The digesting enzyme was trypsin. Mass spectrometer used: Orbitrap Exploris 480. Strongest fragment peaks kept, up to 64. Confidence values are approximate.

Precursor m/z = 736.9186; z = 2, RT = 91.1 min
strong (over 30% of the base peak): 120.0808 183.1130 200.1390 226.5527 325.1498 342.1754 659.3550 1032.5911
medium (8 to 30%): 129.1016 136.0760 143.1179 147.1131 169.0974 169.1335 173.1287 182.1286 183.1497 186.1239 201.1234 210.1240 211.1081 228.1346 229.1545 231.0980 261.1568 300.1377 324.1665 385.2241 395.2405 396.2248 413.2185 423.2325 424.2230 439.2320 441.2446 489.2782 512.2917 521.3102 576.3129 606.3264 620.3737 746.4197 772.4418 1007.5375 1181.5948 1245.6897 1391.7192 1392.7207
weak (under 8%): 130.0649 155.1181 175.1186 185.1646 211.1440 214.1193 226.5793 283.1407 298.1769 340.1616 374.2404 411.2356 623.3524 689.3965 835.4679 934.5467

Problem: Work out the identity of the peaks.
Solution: 147.1131 is y1, 261.1568 is y2, 374.2404 is y3, 521.3102 is y4, 620.3737 is y5, 1032.5911 is y9, 1245.6897 is y11, 623.3524 is y11²⁺, 228.1346 is b2, 342.1754 is b3, 441.2446 is b4, 129.1016 is y1-H2O, 210.1240 is b2-H2O, 211.1081 is b2-NH3, 324.1665 is b3-H2O, 325.1498 is b3-NH3, 423.2325 is b4-H2O, 424.2230 is b4-NH3, 200.1390 is a2, 169.0974 is int PA, 186.1239 is int VN-CO, 214.1193 is int VN, 300.1377 is int PAM, 413.2185 is int PAMI, 512.2917 is int PAMIV, 659.3550 is int PAMIVF, 120.0808 is F immonium

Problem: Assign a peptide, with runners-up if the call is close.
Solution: {"QVNVPAMIVFINK": "confident, 99%"}